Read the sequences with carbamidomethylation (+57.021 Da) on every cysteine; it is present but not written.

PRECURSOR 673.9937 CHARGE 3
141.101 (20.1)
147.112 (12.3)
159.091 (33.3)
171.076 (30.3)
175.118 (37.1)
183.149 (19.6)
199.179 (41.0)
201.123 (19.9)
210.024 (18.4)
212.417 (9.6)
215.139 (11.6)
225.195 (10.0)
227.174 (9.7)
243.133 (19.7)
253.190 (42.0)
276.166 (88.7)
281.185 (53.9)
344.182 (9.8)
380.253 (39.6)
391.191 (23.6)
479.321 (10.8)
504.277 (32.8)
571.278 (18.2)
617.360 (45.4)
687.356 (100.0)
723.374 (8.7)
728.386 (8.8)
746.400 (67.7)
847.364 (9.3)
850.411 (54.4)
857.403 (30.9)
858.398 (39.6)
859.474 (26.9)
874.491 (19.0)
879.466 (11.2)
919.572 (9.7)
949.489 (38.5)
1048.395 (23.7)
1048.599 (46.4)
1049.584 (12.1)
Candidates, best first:
* DGLNEM[Oxidation]WADLLELIDTR (confidence 99%)
PTMs: oxidation on M6
Calculated mass: 2018.9619 Da
Cleavages seen: 8 of 16
Protein: Spectrin beta chain, erythrocytic (SPTB, P11277)
Residues: 1773-1789
Organism: Homo sapiens
Annotated peaks:
* 175.118 = y1
* 276.166 = y2
* 391.191 = y3
* 504.277 = y4
* 617.360 = y5
* 746.400 = y6
* 859.474 = y7
* 1048.395 = b9
* 728.386 = y6-H2O
* 159.091 = imm W

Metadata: The biological material was derived from Homo sapiens. Recorded for this sample: material: lung tissue; clinical group: adjacent non-malignant lung tissue; method: nanoLC-MS/MS, Q Exactive Plus, data-dependent, label-free. The proteins had been digested by trypsin. How were the ions fragmented? By HCD.